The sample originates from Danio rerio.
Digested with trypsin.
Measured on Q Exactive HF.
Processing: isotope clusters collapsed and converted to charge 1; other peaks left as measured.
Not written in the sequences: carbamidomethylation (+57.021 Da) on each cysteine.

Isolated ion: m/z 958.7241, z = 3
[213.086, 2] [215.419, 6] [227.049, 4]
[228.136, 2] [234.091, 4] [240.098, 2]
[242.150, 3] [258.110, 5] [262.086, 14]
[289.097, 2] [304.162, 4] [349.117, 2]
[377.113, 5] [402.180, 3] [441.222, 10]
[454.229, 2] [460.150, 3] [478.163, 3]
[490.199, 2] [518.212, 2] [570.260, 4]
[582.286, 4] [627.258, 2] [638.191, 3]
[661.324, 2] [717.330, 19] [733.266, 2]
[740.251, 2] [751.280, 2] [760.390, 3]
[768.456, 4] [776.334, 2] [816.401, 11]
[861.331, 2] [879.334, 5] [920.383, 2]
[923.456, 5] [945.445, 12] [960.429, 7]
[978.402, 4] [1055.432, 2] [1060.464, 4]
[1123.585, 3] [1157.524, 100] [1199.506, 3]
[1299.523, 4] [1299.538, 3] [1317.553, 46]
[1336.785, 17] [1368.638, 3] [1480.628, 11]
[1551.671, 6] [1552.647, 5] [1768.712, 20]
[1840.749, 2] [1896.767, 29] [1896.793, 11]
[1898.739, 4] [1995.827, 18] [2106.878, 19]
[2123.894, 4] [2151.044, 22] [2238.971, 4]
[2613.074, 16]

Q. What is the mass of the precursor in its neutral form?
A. The calculation (m/z − 1.00728) × 3 returns 2873.150 Da.

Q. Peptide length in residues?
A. The peptide has 24 residues.

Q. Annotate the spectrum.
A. 304.16 y2 +ER | 441.22 y3 +H | 570.26 y4 +E | 717.33 y5 +F | 816.40 y6 +V | 945.45 y7 +E | 1060.46 y8 +D | 1157.52 y9 +P | 1317.55 y10 +C | 1480.63 y11 +Y | 1551.67 y12 +A | 776.33 y12++ | 1768.71 y14 +GC | 920.38 y15++ +A | 1896.77 y16 +G | 1995.83 y17 +V | 2123.89 y18 +Q | 2613.07 y22 | 262.09 b2 +TC | 349.12 b3 +S | 478.16 b4 +E | 638.19 b5 +C | 751.28 b6 +I | 879.33 b7 +Q | 978.40 b8 +V | 1299.54 y10-H2O | 2106.88 y18-NH3 | 460.15 b4-H2O | 733.27 b6-H2O | 861.33 b7-H2O | 234.09 a2 | 213.09 int PD | 228.14 int QV | 242.15 int IQ | 289.10 int AGC | 377.11 int CSE | 402.18 int CIQ | 490.20 int SECI

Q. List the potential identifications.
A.
  TCSECIQVGAGCAYCPDEVFEHER (99%)

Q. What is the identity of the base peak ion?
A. m/z 1157.524 is y9: the last 9 residues (PDEVFEHER), charge 1+.

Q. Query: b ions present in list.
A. b2, b3, b4, b5, b6, b7 and b8.